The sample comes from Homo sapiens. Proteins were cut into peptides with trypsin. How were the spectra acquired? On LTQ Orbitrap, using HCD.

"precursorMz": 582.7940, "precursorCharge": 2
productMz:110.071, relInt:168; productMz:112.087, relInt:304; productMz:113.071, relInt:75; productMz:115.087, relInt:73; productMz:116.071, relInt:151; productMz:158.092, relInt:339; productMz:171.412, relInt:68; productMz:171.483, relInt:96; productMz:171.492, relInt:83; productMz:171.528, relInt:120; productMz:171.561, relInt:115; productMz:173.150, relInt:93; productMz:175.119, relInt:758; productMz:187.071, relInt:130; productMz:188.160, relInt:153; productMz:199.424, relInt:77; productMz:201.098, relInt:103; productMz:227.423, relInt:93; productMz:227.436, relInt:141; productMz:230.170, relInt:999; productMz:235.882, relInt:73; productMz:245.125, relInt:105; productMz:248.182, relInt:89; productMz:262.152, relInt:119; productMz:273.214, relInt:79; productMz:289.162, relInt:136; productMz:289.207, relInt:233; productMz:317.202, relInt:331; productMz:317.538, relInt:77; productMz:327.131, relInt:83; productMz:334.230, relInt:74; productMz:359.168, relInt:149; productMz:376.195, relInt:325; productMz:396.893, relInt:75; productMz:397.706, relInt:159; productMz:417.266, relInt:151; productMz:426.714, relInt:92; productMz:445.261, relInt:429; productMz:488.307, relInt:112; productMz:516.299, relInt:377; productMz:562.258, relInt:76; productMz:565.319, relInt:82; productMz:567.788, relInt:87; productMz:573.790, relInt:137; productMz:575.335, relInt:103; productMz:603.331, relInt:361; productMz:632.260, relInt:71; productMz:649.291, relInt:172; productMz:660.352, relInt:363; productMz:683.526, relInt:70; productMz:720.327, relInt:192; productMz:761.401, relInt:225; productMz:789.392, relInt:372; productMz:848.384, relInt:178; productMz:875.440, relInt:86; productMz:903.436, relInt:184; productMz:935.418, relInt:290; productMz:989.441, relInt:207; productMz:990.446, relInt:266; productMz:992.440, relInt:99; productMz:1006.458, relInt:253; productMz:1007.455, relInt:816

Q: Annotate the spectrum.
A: 175.119 = y_1 +R, 262.152 = y_2 +S, 376.195 = y_3 +N, 562.258 = y_5 +GE, 649.291 = y_6 +S, 720.327 = y_7 +A, 848.384 = y_8 +Q, 317.202 = b_1 +(tmt)-S, 445.261 = b_2 +Q, 516.299 = b_3 +A, 603.331 = b_4 +S, 660.352 = b_5 +G, 789.392 = b_6 +E, 903.436 = b_7 +N, 158.092 = y_1-NH3, 245.125 = y_2-NH3, 359.168 = y_3-NH3, 632.260 = y_6-NH3, 289.207 = a_1, 417.266 = a_2, 488.307 = a_3, 575.335 = a_4, 761.401 = a_6, 875.440 = a_7, 573.790 = p-H2O 2+, 187.071 = int(GE), 112.087 = Imm-R-NH3, 230.170 = intact tag

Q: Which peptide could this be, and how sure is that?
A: {"(tmt)-SQASGENSR": "99%"}

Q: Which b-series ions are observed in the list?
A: b1, b2, b3, b4, b5, b6 and b7.

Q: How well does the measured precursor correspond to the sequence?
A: The theoretical m/z is 582.7940, which gives an error of +0.1 ppm.

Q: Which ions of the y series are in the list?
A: y1, y2, y3, y5, y6, y7 and y8.

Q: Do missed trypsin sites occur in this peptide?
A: It has none.